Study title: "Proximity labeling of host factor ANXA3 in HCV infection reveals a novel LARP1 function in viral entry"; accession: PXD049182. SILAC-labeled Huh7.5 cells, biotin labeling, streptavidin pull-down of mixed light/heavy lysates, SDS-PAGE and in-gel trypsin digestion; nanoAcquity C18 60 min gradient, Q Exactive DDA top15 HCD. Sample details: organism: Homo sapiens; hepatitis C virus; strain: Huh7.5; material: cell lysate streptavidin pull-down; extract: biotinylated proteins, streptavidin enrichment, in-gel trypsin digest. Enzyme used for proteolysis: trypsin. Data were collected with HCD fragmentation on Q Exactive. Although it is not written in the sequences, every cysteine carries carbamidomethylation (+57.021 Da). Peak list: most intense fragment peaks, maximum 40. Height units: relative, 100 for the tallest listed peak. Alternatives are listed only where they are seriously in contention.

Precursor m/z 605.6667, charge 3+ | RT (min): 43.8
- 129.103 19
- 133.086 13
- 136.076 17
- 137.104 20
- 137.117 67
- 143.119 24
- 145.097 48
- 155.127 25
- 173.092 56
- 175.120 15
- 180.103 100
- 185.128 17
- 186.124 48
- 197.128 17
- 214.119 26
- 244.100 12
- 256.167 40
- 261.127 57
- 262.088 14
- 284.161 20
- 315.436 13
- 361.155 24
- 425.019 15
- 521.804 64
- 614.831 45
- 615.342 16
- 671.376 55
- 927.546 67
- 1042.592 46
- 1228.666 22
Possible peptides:
- IM[Oxidation]NVIGEPIDER[Label:13C(6)15N(4)]GPIK[Label:13C(6)15N(2)], 0.90
Calculated monoisotopic mass: 1813.9727 Da | Bond coverage: 5 of 15 | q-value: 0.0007 | Observed mass: 1813.978 Da | Order not fixed by the main ion series: I1-M2, N3-V4, G6-E7, P8-I15
Peaks accounted for:
927.546: y(8)-H2O
137.117: y(1)-H2O
521.804: y(9) 2+
261.127: b(2)
671.376: y(12) 2+
1042.592: y(9)
614.831: y(11) 2+
155.127: y(1)
361.155: internal-M[Oxidation]NV
1228.666: y(11)
197.128: b(2)-CH4SO